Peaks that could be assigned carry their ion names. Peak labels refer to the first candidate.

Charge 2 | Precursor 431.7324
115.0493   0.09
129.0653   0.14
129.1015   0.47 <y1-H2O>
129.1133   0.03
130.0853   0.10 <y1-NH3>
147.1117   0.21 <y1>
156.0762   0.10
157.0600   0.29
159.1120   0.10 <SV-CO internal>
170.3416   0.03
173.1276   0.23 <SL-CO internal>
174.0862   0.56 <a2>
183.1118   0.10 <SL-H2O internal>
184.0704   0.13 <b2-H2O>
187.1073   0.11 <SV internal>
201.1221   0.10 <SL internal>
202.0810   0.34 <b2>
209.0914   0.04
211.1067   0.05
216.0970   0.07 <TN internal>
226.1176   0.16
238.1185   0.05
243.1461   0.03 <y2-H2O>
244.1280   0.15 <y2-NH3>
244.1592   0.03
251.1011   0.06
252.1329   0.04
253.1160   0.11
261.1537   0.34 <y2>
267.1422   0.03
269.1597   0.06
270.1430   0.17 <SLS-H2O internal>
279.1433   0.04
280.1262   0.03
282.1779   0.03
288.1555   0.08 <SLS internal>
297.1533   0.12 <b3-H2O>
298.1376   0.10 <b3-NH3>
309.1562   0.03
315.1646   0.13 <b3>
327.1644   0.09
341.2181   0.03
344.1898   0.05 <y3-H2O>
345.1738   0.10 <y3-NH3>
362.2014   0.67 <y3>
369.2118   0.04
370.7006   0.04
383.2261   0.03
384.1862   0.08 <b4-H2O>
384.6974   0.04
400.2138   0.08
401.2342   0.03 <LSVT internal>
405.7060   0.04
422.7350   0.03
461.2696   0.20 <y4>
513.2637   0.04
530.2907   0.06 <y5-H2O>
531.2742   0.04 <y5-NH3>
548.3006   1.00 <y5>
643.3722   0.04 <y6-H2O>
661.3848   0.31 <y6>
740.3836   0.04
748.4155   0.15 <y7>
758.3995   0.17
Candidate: NSLSVTNK
P(correct): 0.99
Matched intensity: 75%; Bond coverage: 7 of 7; Precursor neutral mass: 861.450 Da

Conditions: Protein digestion was performed with trypsin. Fragmentation was carried out by HCD, with Orbitrap Exploris 480 as the instrument.